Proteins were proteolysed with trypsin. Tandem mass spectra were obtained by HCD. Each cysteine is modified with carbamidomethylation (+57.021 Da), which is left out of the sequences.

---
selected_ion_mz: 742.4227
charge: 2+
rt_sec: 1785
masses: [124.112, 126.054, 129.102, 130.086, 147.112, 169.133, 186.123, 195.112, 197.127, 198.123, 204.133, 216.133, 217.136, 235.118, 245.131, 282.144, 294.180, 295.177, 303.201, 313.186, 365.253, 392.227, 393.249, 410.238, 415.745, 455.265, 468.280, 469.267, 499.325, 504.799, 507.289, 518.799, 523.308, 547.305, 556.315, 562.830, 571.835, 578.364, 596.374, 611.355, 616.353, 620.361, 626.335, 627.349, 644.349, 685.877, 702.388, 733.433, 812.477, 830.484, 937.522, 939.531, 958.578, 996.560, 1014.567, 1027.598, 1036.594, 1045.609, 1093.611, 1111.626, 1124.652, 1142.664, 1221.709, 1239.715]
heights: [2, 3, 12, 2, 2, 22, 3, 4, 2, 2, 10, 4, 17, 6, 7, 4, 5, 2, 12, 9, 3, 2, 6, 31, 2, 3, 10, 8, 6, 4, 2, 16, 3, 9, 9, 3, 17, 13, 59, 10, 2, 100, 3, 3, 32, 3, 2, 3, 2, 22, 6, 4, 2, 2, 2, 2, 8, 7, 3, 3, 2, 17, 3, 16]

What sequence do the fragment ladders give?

From precursor m/z 742.4227 and charge 2+, the neutral mass comes to 1482.831 Da.

y ions in order from the C-terminus, measured from water plus a proton (19.018):
y1 147.112: +128.094 = K
y2 204.133: +57.021 = G
y3 303.201: +99.068 = V
y5 499.325: +196.124 = possibly P + V
y6 596.374: +97.049 = P
y7 733.433: +137.059 = H
y8 830.484: +97.051 = P
y9 958.578: +128.094 = K
y10 1045.609: +87.031 = S
y11 1142.664: +97.055 = P
y12 1239.715: +97.051 = P
Between the last y ion and the whole peptide (MH+): 244.12 = possibly F + P, or L/I + M

The steps fix [244.12 Da]PPSKPHP[196.124 Da]VGK, where a mass stands for residues that they leave open.

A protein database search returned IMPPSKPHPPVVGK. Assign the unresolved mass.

IM weighs 244.125, for the gap of 244.12.
PV weighs 196.121, for the gap of 196.124.
Calculated mass 1482.838 Da; observed 1482.831 Da.

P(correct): 0.99
Peak annotations:
620.361,y(12)++
596.374,y(6)
644.349,internal PPSKPH
410.238,internal PPSK
830.484,y(8)
169.133,internal PV-CO
571.835,y(11)++
1142.664,y(11)
217.136,a(2)
1239.715,y(12)
129.102,y(1)-H2O
303.201,y(3)
204.133,y(2)
611.355,y(12)-H2O++
313.186,internal PSK
1045.609,y(10)
245.131,b(2)
393.249,internal PPVV
235.118,internal PH
499.325,y(5)
294.180,internal PPV
216.133,internal SK
282.144,internal PPS
195.112,internal PP
562.830,y(11)-H2O++
523.308,y(10)++
685.877,y(13)++
733.433,y(7)
1221.709,y(12)-H2O
186.123,y(2)-H2O
147.112,y(1)
1124.652,y(11)-H2O
958.578,y(9)
197.127,internal PV
415.745,y(8)++
1027.598,y(10)-H2O
507.289,internal PPSKP
295.177,internal PSK-H2O
198.123,internal SK-H2O
130.086,y(1)-NH3